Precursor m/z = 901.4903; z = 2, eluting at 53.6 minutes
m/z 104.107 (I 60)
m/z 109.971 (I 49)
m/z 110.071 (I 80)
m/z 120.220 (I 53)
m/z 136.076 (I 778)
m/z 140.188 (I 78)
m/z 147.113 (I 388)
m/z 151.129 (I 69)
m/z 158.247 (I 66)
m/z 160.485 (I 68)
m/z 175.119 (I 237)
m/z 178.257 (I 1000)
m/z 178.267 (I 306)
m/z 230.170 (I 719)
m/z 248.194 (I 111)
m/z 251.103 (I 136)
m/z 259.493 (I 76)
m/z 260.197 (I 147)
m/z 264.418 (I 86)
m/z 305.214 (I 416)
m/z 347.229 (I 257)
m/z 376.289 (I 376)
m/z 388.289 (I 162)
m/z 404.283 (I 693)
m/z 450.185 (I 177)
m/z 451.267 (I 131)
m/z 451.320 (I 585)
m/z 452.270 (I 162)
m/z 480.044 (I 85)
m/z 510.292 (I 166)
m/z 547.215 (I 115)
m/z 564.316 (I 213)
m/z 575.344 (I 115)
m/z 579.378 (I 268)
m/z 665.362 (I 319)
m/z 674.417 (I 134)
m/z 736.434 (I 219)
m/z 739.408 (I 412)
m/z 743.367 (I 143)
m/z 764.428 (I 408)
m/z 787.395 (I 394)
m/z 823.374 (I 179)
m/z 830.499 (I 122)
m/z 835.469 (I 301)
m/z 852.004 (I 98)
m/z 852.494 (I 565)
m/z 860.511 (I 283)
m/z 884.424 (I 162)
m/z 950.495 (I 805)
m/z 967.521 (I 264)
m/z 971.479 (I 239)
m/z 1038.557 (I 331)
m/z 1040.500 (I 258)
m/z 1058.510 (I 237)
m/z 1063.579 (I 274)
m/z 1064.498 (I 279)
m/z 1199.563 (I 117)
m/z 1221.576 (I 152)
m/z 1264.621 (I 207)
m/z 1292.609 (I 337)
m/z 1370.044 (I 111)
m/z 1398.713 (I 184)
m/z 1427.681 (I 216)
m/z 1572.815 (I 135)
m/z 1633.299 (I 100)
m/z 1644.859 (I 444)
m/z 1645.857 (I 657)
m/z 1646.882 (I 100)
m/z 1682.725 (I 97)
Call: [+304.2071]-VC[+57.0215]TVADLC[+57.0215]QK[+304.2071] (0.90)
PTMs: a TMTpro tag on the N-terminus, carbamidomethylation on C2, carbamidomethylation on C8 and a TMTpro tag on K10
Elemental formula: C64[13C]14H134N16[15N]4O23S2
Mass error: -3.5 ppm
Cleavages seen: 9 of 9
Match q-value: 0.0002
Protein match: Stabilin-1 (Stab1, Q8R4Y4)
Organism: Mus musculus
Residues the ladder does not order: none
Identified fragments:
mz,ion
305.21,whole tag
376.29,a1
404.28,b1
451.32,y1
564.32,b2
579.38,y2
665.36,b3
736.43,a4
739.41,y3
764.43,b4
835.47,b5
852.49,y4
950.50,b6
967.52,y5
1038.56,y6
1063.58,b7
1398.71,y9

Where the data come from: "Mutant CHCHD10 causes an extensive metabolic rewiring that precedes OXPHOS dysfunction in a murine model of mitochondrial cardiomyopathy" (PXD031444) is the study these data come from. The specimen is from Mus musculus. Sample conditions: material: heart. Peptides were generated by digestion with trypsin. Instrument and fragmentation method: Orbitrap Fusion Lumos, HCD.